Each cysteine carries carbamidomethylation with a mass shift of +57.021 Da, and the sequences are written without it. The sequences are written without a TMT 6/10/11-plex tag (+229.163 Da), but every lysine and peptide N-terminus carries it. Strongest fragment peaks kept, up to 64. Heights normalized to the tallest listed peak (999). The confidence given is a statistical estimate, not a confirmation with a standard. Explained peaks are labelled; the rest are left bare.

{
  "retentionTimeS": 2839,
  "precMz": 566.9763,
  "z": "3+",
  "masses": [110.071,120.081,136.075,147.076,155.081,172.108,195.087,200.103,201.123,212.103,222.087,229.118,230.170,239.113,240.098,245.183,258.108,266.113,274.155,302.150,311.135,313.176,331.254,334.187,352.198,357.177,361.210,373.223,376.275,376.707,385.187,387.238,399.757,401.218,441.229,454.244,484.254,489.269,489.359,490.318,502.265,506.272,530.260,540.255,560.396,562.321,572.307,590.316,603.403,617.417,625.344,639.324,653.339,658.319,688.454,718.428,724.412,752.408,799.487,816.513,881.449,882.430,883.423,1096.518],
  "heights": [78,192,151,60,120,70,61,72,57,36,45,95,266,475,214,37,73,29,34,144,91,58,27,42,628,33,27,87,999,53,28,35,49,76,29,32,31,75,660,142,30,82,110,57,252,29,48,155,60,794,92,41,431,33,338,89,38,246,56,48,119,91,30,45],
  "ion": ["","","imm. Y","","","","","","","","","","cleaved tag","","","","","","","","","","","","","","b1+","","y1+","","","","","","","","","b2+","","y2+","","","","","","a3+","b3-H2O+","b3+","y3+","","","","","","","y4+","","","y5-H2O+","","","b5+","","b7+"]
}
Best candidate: MQTYEVDLNK - very high
Modifications: only the fixed ones
Elemental formula: C69[13C]8H125N15[15N]2O23S
Monoisotopic mass: 1697.9064 Da
Mass error: +0.4 ppm
Share of listed intensity explained: 25%
Bonds covered: 8 of 9
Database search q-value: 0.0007
From protein: Succinate dehydrogenase [ubiquinone] iron-sulfur subunit, mitochondrial (Sdhb, Q9CQA3)
Species: Mus musculus

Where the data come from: The sample material stems from Mus musculus. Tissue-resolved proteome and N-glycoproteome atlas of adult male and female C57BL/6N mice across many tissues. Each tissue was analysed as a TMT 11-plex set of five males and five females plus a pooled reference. Tissue lysis in RIPA, acetone precipitation, trypsin digestion, TMT11plex labelling, ZIC-HILIC glycopeptide enrichment; Vanquish Neo nanoLC, Orbitrap Exploris 240, DDA stepped HCD. The sample: strain: C57BL/6N; sex: male and female mixed in TMT set. Peptides were produced with trypsin as the protease. The instrument in this experiment was Orbitrap Exploris 240; ions were fragmented by HCD.